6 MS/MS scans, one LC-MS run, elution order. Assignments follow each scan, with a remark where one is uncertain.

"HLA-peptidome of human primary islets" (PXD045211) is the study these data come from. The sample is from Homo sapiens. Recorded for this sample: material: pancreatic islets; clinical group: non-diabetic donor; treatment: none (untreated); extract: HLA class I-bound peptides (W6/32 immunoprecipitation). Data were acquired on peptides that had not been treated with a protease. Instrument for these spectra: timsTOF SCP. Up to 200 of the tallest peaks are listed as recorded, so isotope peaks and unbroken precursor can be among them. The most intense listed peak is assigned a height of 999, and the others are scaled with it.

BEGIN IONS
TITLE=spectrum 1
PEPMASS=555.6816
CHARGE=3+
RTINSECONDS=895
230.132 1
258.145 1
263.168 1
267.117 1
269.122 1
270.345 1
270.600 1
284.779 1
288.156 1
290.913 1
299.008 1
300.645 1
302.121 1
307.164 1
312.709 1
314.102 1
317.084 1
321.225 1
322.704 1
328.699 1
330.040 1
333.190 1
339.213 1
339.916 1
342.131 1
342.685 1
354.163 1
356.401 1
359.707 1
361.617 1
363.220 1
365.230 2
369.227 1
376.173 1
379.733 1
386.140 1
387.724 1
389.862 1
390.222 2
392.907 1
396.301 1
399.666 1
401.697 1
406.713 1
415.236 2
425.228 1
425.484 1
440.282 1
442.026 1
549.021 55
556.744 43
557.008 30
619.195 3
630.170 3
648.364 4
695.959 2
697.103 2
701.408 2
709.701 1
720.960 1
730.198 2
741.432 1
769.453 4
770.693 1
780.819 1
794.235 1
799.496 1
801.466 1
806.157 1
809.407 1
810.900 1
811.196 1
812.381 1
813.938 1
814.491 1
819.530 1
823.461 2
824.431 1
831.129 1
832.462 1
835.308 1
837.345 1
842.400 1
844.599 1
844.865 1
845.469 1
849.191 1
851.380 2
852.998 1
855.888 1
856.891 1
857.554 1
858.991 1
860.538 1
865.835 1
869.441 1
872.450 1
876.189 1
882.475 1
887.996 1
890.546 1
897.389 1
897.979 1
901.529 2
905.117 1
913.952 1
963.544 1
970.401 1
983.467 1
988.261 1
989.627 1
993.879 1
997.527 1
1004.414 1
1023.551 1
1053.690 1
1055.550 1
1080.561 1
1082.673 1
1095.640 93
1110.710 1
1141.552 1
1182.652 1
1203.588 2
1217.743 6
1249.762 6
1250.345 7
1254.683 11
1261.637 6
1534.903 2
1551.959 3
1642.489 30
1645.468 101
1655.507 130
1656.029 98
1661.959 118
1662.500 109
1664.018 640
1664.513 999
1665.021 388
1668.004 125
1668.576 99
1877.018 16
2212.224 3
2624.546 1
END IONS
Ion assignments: nothing assigned
Best candidate: no peptide assigned

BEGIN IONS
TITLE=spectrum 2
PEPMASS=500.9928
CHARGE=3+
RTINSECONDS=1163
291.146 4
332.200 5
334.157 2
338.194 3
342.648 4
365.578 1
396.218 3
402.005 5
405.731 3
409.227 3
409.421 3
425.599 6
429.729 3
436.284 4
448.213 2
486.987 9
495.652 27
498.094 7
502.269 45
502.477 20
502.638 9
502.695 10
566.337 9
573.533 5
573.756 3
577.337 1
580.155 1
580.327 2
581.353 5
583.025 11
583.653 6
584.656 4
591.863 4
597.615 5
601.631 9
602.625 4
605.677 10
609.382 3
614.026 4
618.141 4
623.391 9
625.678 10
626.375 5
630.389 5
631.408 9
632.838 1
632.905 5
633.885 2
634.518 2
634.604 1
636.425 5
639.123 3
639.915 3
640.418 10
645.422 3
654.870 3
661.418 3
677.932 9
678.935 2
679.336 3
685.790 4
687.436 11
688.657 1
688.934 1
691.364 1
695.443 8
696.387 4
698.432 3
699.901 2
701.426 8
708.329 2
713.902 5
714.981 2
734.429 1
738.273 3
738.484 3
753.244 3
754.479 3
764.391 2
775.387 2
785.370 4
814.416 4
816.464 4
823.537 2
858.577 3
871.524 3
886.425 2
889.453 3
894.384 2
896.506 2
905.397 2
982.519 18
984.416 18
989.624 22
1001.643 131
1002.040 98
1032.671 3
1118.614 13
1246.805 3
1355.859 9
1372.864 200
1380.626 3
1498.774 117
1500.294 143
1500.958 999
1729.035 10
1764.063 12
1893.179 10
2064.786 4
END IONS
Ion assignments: nothing assigned
Best candidate: unidentified

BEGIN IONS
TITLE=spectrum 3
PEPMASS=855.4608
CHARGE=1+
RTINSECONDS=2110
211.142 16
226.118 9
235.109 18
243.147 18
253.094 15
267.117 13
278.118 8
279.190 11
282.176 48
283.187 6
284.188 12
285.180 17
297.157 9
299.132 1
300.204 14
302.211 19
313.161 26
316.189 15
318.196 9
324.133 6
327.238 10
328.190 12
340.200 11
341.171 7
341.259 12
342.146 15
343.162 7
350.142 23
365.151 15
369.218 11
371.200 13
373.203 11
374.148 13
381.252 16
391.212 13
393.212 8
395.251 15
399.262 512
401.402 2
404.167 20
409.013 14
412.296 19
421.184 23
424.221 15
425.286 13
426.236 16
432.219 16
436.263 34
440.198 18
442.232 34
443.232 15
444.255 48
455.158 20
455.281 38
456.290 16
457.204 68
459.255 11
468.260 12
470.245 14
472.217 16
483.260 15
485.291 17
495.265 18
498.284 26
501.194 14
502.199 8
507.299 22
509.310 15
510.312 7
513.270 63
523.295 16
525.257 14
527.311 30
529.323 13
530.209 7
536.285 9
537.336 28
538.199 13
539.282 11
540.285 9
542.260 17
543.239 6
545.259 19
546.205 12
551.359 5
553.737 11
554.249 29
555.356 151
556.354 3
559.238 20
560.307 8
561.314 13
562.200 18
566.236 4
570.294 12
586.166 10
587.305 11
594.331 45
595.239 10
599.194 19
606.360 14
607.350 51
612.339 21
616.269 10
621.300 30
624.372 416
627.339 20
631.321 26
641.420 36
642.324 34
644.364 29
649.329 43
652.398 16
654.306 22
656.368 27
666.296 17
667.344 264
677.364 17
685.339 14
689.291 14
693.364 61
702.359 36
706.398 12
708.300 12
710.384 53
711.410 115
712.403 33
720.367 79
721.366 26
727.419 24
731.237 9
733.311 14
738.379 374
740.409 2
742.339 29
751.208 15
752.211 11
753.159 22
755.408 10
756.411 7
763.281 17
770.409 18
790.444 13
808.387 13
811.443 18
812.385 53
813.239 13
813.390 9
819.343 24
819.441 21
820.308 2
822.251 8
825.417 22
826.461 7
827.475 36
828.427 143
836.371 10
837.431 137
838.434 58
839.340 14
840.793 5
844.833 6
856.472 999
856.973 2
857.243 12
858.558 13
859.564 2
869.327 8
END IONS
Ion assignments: [(302.211, "y3"), (399.262, "y4"), (527.311, "y5"), (624.372, "y6"), (711.410, "y7"), (457.204, "b5"), (554.249, "b6"), (667.344, "b7"), (738.379, "b8"), (381.252, "y4-H2O"), (607.350, "y6-NH3"), (649.329, "b7-H2O"), (720.367, "b8-H2O"), (710.384, "a8"), (837.431, "prec-H2O"), (211.142, "PL internal"), (226.118, "PQ internal"), (436.263, "PQPL internal"), (507.299, "PQPLA internal"), (712.403, "y7 isotope"), (721.366, "b8-H2O isotope"), (838.434, "prec-H2O isotope")]
Best candidate: GSSPQPLAV - very likely
Calculated mass: 854.4498 Da

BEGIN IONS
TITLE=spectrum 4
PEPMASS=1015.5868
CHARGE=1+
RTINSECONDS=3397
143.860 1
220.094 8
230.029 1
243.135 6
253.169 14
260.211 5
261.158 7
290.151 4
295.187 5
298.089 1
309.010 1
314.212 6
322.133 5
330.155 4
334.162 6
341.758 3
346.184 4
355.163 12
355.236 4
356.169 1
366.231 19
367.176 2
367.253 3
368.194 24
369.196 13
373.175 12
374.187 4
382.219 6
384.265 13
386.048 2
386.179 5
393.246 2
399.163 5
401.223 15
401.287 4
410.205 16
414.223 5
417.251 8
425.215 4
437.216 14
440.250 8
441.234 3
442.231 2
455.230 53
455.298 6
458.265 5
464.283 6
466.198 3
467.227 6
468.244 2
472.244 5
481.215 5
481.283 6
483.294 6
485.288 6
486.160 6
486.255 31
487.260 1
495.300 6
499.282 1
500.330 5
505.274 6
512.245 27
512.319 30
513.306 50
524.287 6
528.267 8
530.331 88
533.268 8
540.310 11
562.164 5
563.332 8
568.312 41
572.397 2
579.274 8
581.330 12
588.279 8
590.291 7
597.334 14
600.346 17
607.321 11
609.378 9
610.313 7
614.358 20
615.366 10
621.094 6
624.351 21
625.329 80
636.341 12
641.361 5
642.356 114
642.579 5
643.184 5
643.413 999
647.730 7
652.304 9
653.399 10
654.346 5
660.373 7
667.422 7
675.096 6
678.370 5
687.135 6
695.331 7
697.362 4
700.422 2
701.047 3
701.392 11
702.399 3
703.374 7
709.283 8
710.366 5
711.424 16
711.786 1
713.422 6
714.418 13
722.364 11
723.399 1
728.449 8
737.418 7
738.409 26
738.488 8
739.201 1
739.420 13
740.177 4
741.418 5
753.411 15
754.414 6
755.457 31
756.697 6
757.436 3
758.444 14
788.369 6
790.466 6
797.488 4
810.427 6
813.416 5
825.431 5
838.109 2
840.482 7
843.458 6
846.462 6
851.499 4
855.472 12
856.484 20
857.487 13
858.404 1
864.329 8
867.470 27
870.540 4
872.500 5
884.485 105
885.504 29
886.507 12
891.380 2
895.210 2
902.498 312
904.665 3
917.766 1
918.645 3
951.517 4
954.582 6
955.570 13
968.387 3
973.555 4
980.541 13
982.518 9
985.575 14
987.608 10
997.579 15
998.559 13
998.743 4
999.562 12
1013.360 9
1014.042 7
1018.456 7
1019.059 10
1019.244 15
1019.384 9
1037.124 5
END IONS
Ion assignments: [(530.331, "y4"), (643.413, "y5"), (758.444, "y6"), (373.175, "b4"), (486.255, "b5"), (642.356, "b6"), (755.457, "b7"), (884.485, "b8"), (243.135, "y2-H2O"), (512.319, "y4-H2O"), (513.306, "y4-NH3"), (741.418, "y6-NH3"), (355.163, "b4-H2O"), (468.244, "b5-H2O"), (624.351, "b6-H2O"), (625.329, "b6-NH3"), (737.418, "b7-H2O"), (738.409, "b7-NH3"), (867.470, "b8-NH3"), (458.265, "a5"), (614.358, "a6"), (856.484, "a8"), (997.579, "prec-H2O"), (998.559, "prec-NH3"), (356.169, "b4-H2O isotope"), (487.260, "b5 isotope"), (615.366, "a6 isotope"), (739.420, "b7-NH3 isotope"), (857.487, "a8 isotope"), (999.562, "prec-NH3 isotope")]
Best candidate: GLSDLRLEL - very likely
Calculated mass: 1014.5710 Da

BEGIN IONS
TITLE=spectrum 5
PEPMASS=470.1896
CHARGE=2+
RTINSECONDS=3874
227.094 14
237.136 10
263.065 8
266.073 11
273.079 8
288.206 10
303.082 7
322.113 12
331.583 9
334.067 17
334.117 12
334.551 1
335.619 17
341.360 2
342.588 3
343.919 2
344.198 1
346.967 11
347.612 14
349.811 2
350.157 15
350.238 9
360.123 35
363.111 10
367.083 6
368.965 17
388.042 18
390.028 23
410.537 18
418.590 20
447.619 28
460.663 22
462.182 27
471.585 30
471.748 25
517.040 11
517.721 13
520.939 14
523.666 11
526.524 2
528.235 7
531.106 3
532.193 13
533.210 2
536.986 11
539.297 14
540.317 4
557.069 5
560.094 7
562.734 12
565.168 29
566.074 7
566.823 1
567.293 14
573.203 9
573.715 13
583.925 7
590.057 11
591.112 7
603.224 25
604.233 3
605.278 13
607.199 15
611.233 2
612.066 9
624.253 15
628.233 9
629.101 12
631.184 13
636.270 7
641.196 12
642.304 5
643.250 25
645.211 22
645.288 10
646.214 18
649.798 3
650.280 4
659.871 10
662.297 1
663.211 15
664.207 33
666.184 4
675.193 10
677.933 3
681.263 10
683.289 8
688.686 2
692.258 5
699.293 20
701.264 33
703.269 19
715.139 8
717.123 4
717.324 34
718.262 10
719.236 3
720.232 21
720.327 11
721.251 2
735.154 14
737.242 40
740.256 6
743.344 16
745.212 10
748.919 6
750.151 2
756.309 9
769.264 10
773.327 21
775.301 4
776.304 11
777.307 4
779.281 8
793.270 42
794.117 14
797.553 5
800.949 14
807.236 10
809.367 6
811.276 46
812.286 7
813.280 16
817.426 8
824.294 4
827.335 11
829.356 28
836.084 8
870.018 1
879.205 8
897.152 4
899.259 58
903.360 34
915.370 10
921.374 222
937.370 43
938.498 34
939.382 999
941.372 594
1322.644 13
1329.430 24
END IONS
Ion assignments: nothing assigned
Best candidate: no reliable match

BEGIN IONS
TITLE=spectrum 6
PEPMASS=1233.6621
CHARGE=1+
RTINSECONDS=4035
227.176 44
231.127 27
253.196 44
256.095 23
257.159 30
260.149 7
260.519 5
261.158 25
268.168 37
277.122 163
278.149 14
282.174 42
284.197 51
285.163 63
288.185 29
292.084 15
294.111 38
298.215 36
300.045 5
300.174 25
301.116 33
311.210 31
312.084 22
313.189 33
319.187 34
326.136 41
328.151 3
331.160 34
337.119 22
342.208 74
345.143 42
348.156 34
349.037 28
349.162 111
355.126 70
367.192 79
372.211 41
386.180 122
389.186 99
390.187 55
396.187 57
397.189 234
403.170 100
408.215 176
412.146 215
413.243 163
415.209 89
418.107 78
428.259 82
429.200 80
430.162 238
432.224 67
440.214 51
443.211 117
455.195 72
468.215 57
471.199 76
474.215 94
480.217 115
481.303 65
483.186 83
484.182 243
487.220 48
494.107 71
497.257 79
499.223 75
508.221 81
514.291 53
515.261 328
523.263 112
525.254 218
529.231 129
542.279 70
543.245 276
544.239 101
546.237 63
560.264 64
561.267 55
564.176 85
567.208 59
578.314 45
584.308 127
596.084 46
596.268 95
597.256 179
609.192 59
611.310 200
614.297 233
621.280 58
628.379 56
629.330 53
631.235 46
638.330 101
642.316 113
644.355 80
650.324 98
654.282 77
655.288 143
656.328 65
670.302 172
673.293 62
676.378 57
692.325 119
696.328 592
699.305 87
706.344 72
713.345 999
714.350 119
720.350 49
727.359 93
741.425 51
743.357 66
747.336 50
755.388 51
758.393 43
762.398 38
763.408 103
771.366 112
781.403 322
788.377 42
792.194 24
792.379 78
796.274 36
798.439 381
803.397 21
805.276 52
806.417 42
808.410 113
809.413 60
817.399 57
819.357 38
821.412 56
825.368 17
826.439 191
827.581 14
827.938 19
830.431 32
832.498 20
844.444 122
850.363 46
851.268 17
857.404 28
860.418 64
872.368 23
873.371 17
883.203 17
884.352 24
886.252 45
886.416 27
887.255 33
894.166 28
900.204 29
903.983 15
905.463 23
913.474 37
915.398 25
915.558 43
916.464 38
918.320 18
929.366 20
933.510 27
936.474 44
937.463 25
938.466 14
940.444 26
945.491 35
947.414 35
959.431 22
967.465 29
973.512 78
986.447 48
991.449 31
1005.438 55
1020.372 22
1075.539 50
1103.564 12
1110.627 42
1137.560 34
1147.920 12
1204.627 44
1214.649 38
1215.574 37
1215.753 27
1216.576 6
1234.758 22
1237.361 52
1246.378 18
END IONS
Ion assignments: [(408.215, "y3"), (578.314, "y5"), (821.412, "y7"), (284.197, "b3"), (413.243, "b4"), (542.279, "b5"), (656.328, "b6"), (713.345, "b7"), (826.439, "b8"), (973.512, "b9"), (803.397, "y7-H2O"), (638.330, "b6-H2O"), (696.328, "b7-NH3"), (808.410, "b8-H2O"), (514.291, "a5"), (798.439, "a8"), (301.116, "ENG internal"), (342.208, "LVE internal"), (430.162, "EENG internal"), (432.224, "NGIF internal"), (714.350, "b7 isotope"), (809.413, "b8-H2O isotope")]
Best candidate: ALVEENGIFEL - very likely
Calculated mass: 1232.6289 Da